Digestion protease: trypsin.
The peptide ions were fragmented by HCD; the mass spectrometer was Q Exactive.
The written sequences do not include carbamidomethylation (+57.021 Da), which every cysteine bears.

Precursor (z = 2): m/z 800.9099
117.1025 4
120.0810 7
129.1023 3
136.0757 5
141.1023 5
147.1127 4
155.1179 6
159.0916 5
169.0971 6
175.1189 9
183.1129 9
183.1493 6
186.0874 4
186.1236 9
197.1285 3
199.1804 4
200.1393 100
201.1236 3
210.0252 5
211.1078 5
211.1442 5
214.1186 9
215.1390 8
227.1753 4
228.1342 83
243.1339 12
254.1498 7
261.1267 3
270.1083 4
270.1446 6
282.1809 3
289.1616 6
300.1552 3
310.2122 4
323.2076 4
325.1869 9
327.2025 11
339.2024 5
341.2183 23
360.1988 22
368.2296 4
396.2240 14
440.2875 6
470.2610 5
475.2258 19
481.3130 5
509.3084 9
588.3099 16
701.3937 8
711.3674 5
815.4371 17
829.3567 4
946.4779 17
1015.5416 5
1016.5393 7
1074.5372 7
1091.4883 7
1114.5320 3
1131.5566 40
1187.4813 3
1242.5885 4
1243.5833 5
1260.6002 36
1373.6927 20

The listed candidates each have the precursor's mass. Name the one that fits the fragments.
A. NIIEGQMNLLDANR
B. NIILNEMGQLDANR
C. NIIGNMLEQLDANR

Option A: NIIEGQMNLLDANR.

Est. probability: 0.99
Ion assignments: 175.1189 y1, 289.1616 y2, 360.1988 y3, 475.2258 y4, 588.3099 y5, 701.3937 y6, 815.4371 y7, 946.4779 y8, 1074.5372 y9, 1131.5566 y10, 1260.6002 y11, 1373.6927 y12, 228.1342 b2, 341.2183 b3, 470.2610 b4, 1114.5320 y10-17, 1242.5885 y11-18, 1243.5833 y11-17, 211.1078 b2-17, 323.2076 b3-18, 200.1393 a2, 186.0874 internal GQ, 199.1804 internal II-28, 215.1390 internal IE-28, 227.1753 internal II, 243.1339 internal IE, 300.1552 internal IEG